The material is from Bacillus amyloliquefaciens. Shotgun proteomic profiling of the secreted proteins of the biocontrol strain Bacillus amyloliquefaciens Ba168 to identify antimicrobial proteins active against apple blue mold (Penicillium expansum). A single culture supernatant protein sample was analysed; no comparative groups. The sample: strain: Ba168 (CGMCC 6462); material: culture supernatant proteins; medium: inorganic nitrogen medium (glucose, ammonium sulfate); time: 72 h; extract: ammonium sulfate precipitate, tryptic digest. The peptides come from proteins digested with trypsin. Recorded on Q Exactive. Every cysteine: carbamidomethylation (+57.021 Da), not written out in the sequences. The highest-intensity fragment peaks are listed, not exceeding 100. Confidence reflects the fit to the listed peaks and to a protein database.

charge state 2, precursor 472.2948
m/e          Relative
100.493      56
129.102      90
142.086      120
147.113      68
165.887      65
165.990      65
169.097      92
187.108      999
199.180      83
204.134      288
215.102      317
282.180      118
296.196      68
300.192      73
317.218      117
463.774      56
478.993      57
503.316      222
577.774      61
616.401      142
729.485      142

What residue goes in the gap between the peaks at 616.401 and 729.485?
Spacing 113.084 -> leucine or isoleucine (L/I), residue mass 113.084.

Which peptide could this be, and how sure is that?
{"DVILSVIGK": "very strong, 99%"}

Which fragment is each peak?
129.102: y1-H2O, 147.113: y1, 187.108: a2, 204.134: y2, 215.102: b2, 300.192: a3, 317.218: y3, 503.316: y5, 616.401: y6, 729.485: y7